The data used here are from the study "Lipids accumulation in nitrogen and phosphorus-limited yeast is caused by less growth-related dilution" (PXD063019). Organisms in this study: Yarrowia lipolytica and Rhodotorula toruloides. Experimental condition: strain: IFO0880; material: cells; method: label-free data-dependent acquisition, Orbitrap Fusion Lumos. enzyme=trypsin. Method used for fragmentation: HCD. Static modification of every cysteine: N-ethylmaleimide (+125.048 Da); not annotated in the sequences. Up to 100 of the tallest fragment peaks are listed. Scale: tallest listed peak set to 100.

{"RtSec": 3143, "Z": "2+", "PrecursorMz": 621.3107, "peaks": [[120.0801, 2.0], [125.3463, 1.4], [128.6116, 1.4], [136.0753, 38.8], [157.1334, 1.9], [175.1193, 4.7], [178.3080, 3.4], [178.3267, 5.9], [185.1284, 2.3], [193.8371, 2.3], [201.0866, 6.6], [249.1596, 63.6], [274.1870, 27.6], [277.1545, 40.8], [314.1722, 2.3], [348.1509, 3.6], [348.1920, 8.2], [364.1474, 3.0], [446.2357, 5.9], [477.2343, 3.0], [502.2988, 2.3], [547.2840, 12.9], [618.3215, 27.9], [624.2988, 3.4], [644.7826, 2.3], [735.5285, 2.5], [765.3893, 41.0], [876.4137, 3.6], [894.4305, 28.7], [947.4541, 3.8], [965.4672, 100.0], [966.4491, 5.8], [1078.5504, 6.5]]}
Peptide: YLAEFATGDVR (prob. 0.99)
Elemental formula: C56H84N14O18 | Precursor mass error: -1.6 ppm | Matched intensity: 93% | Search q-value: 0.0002 | Precursor neutral mass: 1240.607 Da
Identified fragments: 965.4672 [y9] | 249.1596 [a2] | 765.3893 [y7] | 277.1545 [b2] | 136.0753 [imm(Y)] | 894.4305 [y8] | 618.3215 [y6] | 274.1870 [y2] | 547.2840 [y5] | 348.1920 [b3] | 201.0866 [internal AE] | 1078.5504 [y10] | 446.2357 [y4] | 175.1193 [y1] | 947.4541 [y9-H2O] | 876.4137 [y8-H2O] | 624.2988 [b5] | 477.2343 [b4] | 185.1284 [internal LA] | 314.1722 [internal LAE] | 120.0801 [imm(F)] | 157.1334 [internal LA-CO]